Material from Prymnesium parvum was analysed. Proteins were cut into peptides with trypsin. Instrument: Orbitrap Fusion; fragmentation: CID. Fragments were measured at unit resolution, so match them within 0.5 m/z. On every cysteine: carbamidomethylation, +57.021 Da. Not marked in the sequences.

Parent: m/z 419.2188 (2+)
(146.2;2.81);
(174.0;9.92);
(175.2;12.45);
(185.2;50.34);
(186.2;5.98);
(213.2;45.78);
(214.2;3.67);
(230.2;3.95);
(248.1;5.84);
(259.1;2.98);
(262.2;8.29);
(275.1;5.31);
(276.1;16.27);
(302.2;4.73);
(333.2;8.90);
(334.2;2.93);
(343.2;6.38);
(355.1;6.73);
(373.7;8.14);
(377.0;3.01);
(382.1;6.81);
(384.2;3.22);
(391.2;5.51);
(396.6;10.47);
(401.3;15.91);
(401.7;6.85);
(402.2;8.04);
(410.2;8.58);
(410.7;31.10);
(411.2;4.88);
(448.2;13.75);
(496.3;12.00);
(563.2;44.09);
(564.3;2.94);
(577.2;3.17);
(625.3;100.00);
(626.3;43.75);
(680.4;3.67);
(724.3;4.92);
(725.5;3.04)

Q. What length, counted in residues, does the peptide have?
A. The peptide is 7 residues long.

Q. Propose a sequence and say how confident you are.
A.
1. LVYEGEK - 95%

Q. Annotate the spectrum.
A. 185.2 a2, 213.2 b2, 276.1 y2, 333.2 y3, 410.7 p-H2O²⁺, 625.3 y5, 626.3 y5+i, 724.3 y6

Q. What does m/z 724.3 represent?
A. m/z 724.3 is identified as y6, representing the last 6 residues (VYEGEK), charge 1+.

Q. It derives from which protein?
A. Prolyl endopeptidase (AB1Y20_008671, A0AB34ITX2), residues 256 to 262.

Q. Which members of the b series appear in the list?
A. b2.

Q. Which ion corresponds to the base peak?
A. It is y5 at m/z 625.3: the last 5 residues (YEGEK), charge 1+.